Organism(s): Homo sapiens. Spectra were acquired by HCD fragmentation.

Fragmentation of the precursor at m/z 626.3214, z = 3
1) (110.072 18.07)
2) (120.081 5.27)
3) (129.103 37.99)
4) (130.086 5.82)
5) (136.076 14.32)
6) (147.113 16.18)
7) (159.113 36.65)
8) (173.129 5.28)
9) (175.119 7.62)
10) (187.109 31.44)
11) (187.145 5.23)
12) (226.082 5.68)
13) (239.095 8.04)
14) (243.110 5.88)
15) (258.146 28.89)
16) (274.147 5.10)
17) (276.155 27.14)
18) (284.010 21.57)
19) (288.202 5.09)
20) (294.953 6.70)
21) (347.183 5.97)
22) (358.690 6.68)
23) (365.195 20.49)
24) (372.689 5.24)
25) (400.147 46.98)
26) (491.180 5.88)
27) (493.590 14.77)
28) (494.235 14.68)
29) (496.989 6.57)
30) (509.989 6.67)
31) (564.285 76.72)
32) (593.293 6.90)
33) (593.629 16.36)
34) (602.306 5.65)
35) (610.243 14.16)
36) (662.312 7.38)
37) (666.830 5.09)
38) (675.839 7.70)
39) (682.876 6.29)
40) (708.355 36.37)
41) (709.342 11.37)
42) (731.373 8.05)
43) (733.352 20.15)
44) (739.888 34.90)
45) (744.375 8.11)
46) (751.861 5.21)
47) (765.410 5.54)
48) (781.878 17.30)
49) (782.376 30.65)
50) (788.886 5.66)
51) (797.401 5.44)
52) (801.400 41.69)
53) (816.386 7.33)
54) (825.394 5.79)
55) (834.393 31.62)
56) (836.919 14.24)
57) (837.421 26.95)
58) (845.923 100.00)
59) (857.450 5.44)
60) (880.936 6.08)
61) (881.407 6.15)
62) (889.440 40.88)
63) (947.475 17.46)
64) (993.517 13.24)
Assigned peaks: 147.113 y(1) +K; 276.155 y(2) +E; 274.147 y(4)++ +RD; 662.312 y(5) +D; 733.352 y(6) +A; 834.393 y(7) +T; 947.475 y(8) +L; 739.888 y(12)++; 797.401 y(13)++ +D; 845.923 y(14)++ +P; 889.440 y(15)++ +S; 593.293 y(15)+++; 187.109 b(2) +VS; 801.400 b(14)++; 129.103 y(1)-H2O; 130.086 y(1)-NH3; 258.146 y(2)-H2O; 816.386 y(7)-H2O; 731.373 y(12)-NH3++; 788.886 y(13)-NH3++; 836.919 y(14)-H2O++; 837.421 y(14)-NH3++; 880.936 y(15)-NH3++; 564.285 b(10)-NH3++; 159.113 a(2); 120.081 imm(F)
Match: VSPDDRFILTADRDEK (very strong)
Modified residues: none
Precursor mass error: +5.2 ppm
Protein match: tRNA (guanine-N(7)-)-methyltransferase non-catalytic subunit WDR4 (WDR4, P57081)
Species: Homo sapiens
Precursor neutral mass: 1875.942 Da
Order not shown by the fragments: D5-I8, R13-D14